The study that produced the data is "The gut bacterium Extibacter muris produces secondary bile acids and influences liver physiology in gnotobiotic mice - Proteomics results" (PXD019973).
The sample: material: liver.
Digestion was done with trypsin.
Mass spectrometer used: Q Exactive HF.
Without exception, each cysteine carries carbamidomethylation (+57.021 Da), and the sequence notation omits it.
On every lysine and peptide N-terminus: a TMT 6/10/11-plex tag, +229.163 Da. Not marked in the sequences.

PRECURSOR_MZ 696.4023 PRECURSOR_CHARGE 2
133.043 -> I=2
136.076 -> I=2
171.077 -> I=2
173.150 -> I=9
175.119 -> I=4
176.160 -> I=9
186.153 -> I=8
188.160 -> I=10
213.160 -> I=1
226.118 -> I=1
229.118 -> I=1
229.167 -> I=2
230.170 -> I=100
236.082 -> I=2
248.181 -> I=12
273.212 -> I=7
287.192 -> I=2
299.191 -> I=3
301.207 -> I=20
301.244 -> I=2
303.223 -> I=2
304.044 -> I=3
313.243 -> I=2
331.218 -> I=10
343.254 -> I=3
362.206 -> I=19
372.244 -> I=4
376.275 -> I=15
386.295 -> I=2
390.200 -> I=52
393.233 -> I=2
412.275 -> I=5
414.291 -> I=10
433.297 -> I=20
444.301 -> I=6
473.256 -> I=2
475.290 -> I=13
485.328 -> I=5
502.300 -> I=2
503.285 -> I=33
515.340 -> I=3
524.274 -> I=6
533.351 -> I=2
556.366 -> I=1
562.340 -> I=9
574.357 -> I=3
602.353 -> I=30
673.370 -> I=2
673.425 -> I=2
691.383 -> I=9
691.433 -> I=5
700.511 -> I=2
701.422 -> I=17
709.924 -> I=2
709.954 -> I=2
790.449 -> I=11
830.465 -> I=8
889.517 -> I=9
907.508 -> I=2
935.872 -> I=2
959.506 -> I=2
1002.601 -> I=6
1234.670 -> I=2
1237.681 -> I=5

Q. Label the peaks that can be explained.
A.
376.28  y1 +K
433.30  y2 +G
562.34  y3 +E
691.38  y4 +E
790.45  y5 +V
889.52  y6 +V
1002.60  y7 +I
390.20  b1 +C
503.29  b2 +I
602.35  b3 +V
701.42  b4 +V
830.47  b5 +E
959.51  b6 +E
673.37  y4-H2O
362.21  a1
475.29  a2
574.36  a3
673.43  a4
213.16  IV internal
229.12  VE internal
133.04  imm. C(cam)
230.17  tag ion

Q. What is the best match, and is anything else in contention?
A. CIVVEEGK
Probability: 99%
Alternative assignments: none

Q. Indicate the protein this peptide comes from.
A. Destrin (Dstn, Q9R0P5), residues 46 to 53.

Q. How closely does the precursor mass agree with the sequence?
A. m/z (calc) = 696.4021; error = +0.3 ppm.

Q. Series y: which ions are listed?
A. y1, y2, y3, y4, y5, y6 and y7.

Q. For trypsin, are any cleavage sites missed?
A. Zero.